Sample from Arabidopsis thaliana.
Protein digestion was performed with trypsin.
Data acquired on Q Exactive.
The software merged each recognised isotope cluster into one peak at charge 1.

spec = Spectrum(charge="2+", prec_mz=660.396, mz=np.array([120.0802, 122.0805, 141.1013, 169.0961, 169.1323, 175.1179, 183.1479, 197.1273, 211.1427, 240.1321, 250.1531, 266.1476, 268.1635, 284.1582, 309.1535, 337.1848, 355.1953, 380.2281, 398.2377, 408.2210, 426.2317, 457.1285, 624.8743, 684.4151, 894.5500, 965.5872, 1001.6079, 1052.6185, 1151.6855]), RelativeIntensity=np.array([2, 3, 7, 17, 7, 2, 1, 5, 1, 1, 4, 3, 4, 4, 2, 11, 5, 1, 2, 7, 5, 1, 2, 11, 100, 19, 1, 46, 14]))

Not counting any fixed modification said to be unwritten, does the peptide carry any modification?
Nope.

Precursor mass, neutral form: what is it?
Using (m/z − 1.00728) × 2, the mass is 1318.777 Da.

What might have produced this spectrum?
APVSAPLPLLWR - near certain, 99%

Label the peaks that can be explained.
894.5500 = y7 | 1052.6185 = y9 | 965.5872 = y8 | 169.0961 = b2 | 1151.6855 = y10 | 684.4151 = y5 | 337.1848 = b4-H2O | 169.1323 = int. PV-CO | 408.2210 = b5-H2O | 141.1013 = a2 | 355.1953 = b4 | 426.2317 = b5 | 197.1273 = int. PV | 268.1635 = b3 | 250.1531 = b3-H2O | 284.1582 = int. PVS | 266.1476 = int. PVS-H2O | 175.1179 = y1 | 398.2377 = a5 | 624.8743 = y11^2 | 183.1479 = int. PL-CO | 211.1427 = int. PL

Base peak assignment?
The ion at m/z 894.5500 is y7, corresponding to the last 7 residues (PLPLLWR), charge 1+.

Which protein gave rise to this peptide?
Uncharacterized protein (Q9LHM0), residues 381 to 392 (other genes whose proteins hold it: 6).

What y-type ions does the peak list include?
y1, y5, y7, y8, y9, y10 and y11.

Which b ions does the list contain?
b2, b3, b4 and b5.